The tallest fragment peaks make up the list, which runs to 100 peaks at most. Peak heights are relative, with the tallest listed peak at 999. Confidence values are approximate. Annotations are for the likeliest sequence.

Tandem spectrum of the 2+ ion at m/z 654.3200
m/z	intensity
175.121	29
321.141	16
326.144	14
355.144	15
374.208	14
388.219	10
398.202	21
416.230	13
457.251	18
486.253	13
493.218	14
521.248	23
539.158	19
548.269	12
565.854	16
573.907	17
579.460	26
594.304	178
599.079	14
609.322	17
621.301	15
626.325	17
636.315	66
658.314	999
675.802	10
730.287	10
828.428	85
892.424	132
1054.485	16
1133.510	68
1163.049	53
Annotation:
175.121  y1 +R
374.208  y3 +AQ
521.248  y4 +M[Oxidation]
658.314  y5 +H
892.424  y7 +PH
1133.510  b11
457.251  y4-CH4SO
828.428  y7-CH4SO
398.202  b5-H2O
First choice: GLSSAPHHM[Oxidation]AQR [low]
Neutral mass: 1306.625 Da

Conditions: Sample organism: Homo sapiens. Experimental condition: strain: HEK293; material: cells; genotype: overexpression of FLAG-ANKRD55 isoform 001; extract: total protein extract, FLAG immunoprecipitate; method: nanoLC-MS/MS, LTQ Orbitrap XL, DDA CID. The proteins underwent trypsin digestion. Frag. method: CID.